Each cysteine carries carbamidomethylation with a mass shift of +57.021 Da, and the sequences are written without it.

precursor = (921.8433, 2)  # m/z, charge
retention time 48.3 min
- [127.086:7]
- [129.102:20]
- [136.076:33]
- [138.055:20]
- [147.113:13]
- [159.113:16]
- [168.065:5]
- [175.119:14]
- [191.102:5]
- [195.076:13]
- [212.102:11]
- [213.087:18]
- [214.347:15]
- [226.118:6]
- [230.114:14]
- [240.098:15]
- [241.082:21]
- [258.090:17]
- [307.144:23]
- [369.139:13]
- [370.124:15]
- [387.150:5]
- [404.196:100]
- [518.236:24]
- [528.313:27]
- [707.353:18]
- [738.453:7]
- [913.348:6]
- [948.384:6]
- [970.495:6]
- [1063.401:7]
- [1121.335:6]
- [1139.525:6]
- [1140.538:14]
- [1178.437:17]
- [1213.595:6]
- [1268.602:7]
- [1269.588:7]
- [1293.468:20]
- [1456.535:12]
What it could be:
1. QEEYDDDDEWNPCK (99%)
Monoisotopic mass: 1841.6686 Da; Precursor error: +1.8 ppm; Matched intensity: 63%; Cleavages seen: 9 of 13; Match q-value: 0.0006; Protein: Importin N-terminal domain-containing protein (DPMN_172139, A0A9D4IFS8); Residues: 333-346; Protein's organism: Dreissena polymorpha; Neutral mass: 1841.672 Da; Order not shown by the fragments: Q1-E3, D8-W10
Peak labels: 404.20: y3; 136.08: immonium Y; 518.24: y4; 307.14: y2; 241.08: b2-NH3; 129.10: y1-H2O; 1293.47: y10; 1178.44: y9; 258.09: internal PC; 370.12: b3-NH3; 240.10: b2-H2O; 230.11: a2; 369.14: b3-H2O; 147.11: y1; 1456.54: y11; 212.10: internal NP; 1063.40: y8; 948.38: y7; 387.15: b3

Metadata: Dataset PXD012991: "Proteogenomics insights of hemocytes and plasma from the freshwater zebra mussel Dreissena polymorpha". Organism: Dreissena polymorpha. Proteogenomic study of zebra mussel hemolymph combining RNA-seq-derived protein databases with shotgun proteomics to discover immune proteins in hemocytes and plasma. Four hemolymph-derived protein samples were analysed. Protease used: trypsin. Run on Q Exactive.